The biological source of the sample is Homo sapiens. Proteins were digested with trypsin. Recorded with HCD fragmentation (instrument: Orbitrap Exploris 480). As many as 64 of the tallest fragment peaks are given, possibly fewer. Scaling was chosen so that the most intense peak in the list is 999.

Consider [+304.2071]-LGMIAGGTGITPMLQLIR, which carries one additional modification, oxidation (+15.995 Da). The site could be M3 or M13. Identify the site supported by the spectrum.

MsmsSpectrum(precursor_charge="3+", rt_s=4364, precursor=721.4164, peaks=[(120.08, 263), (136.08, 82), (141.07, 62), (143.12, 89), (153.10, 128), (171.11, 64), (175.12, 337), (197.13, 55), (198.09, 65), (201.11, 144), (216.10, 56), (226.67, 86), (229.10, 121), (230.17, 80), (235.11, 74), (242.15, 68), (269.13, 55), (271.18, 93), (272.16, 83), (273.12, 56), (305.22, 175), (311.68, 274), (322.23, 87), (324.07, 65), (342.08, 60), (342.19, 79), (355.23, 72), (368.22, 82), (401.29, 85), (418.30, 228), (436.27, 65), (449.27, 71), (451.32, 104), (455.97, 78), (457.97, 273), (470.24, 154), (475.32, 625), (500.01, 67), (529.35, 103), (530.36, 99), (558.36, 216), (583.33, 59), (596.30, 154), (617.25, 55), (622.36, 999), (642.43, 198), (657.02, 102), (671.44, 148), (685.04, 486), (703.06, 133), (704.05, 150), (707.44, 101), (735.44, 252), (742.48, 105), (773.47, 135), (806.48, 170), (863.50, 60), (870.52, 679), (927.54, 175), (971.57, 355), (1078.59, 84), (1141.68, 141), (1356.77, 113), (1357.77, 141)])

What is seen for b3 at 622.36, y7 at 870.52 and y8 at 971.57 fits M3 and does not fit M13. M3 is the site: [+304.2071]-LGM[+15.9949]IAGGTGITPMLQLIR.

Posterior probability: 99%
Identified fragments:
internal GI-CO: 143.12
internal GI: 171.11
y1: 175.12
internal GGT-H2O: 198.09
internal PM-CO: 201.11
internal GGT: 216.10
internal PM: 229.10
internal LQ: 242.15
y2-NH3: 271.18
internal TGI: 272.16
internal GGTG: 273.12
intact tag: 305.22
internal PML: 342.19
internal LQL: 355.23
y3: 401.29
b1: 418.30
internal PMLQ: 470.24
b2: 475.32
y4: 529.35
b3-CH4SO: 558.36
internal PMLQL: 583.33
b3: 622.36
y5: 642.43
b4-CH4SO: 671.44
a4: 707.44
b4: 735.44
b5-CH4SO: 742.48
y6: 773.47
b5: 806.48
b6: 863.50
y7: 870.52
y8: 971.57
b9: 1078.59
y10: 1141.68
y13: 1356.77
y13 M+1: 1357.77